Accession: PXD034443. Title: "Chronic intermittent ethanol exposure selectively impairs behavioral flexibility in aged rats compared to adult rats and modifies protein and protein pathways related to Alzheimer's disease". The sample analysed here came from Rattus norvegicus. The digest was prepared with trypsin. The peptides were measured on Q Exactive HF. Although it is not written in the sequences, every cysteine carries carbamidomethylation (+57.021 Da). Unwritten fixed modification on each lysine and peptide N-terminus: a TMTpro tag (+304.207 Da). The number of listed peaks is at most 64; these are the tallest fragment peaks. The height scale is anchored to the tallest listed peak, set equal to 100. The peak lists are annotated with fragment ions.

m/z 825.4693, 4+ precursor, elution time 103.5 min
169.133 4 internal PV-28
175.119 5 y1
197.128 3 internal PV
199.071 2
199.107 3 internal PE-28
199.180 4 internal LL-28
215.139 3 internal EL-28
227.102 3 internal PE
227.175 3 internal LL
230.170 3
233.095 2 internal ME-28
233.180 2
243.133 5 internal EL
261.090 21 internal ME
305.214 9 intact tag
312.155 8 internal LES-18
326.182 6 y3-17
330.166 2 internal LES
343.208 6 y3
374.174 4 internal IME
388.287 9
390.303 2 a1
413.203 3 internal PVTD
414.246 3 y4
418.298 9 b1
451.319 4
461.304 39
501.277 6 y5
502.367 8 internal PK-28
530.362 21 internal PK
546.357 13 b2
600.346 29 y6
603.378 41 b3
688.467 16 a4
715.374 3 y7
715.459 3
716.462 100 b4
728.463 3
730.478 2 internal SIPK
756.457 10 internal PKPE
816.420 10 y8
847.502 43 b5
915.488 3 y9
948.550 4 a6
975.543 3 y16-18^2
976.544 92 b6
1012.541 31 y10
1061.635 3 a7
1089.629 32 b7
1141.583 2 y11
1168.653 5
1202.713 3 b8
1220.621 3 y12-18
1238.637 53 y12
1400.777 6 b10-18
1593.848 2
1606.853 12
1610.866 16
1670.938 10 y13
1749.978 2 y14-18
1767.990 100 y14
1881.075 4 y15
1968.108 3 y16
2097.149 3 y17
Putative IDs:
1. LQGIMELLESIPKPEPVTDVSAPAR - very high
Modifications: only the fixed ones
Precursor neutral mass: 3297.848 Da